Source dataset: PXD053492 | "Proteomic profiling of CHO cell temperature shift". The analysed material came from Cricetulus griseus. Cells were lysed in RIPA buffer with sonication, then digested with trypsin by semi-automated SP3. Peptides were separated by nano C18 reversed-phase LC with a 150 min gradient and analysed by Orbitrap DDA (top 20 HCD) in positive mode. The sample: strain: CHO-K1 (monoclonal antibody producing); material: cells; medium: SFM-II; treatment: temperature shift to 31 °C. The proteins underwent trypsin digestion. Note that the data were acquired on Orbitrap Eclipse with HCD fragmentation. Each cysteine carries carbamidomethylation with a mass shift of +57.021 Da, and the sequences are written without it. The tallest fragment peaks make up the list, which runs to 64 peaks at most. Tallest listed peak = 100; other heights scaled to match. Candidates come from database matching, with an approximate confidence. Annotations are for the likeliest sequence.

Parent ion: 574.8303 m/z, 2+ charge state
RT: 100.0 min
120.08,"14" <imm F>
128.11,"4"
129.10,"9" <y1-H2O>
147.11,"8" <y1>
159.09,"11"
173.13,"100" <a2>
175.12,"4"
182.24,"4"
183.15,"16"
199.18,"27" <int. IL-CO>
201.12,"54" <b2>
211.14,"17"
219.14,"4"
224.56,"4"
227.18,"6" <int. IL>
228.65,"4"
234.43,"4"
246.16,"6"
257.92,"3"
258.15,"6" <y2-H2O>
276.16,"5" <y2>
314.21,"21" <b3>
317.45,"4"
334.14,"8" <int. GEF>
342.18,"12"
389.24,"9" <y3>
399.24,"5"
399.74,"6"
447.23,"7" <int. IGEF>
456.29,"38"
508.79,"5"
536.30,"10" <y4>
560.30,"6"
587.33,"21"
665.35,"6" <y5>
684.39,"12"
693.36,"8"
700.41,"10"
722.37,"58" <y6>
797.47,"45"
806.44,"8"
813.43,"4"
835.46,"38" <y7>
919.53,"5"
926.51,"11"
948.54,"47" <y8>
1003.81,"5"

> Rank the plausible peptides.
SILIGEFLEK
Confidence in the match: high
Next best: none in contention
Likely interfering peptide: LKEAELLEPLMPAIR [z=3] - 175.12 (y1); 456.29 (y4); 587.33 (y5); 684.39 (b6); 700.41 (y6); 797.47 (b7); 926.51 (y8)